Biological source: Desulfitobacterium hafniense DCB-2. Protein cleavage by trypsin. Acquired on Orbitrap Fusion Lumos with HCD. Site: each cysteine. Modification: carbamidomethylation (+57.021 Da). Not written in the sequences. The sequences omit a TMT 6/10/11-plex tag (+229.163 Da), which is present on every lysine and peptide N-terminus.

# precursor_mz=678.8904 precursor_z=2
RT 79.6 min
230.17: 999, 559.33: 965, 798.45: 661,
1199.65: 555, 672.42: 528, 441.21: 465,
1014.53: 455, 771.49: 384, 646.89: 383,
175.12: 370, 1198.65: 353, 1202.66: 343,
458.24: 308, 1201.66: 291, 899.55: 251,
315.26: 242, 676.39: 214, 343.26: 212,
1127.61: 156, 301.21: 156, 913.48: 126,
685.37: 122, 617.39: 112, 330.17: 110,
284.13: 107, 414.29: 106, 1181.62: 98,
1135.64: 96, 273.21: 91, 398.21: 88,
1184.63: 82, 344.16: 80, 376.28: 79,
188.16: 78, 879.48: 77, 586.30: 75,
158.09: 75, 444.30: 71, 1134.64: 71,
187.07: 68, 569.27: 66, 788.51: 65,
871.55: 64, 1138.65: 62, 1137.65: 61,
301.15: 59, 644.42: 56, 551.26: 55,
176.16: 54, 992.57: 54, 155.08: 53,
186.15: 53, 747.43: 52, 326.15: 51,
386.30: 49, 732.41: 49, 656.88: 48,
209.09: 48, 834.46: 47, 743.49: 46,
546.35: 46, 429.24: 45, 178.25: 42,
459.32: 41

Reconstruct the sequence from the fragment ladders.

Charge 2+ and m/z 678.8904 put the neutral mass of the precursor at 1355.766 Da.

y ladder as read from the C-terminus, with water plus a proton (19.018) as the base:
y1 175.12: +156.10 = R
y 458.24: +283.12 = a gap (could be P + W, in either order)
y 586.30: +128.06 = Q
y 685.37: +99.07 = V
y 798.45: +113.08 = L/I
y 913.48: +115.03 = D
y 1014.53: +101.05 = T
MH+ exceeds the last y ion by 342.24, corresponding to L/I with the terminal +229.16

b series from the N-terminal end, starting value H+ (1.007):
b1 343.26: +342.25 = L/I with the terminal +229.16
b2 444.30: +101.04 = T
b3 559.33: +115.03 = D
b4 672.42: +113.09 = L/I
b5 771.49: +99.07 = V
b6 899.55: +128.06 = Q

Reading, N- to C-terminus: LTDLVQ<283.12>R (unresolved stretches are given as masses). Mass does not tell L from I, so L stands for either.

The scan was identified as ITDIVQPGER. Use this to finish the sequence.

- PGE: calculated 283.117, observed 283.12
Peptide mass: 1355.761 Da (calculated).

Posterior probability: 99%
Fragment ions: int PG 155.08, y1-NH3+ 158.09, y1+ 175.12, int GE 187.07, tag ion 230.17, int PGE 284.13, a1+ 315.26, int TDI 330.17, b1+ 343.26, y3-NH3+ 344.16, int TDIV 429.24, y4-NH3+ 441.21, b2+ 444.30, y4+ 458.24, b3+ 559.33, y5-NH3+ 569.27, y5+ 586.30, a4+ 644.42, b4+ 672.42, y6+ 685.37, a5+ 743.49, b5+ 771.49, y7+ 798.45, a6+ 871.55, b6+ 899.55, y8+ 913.48, y9+ 1014.53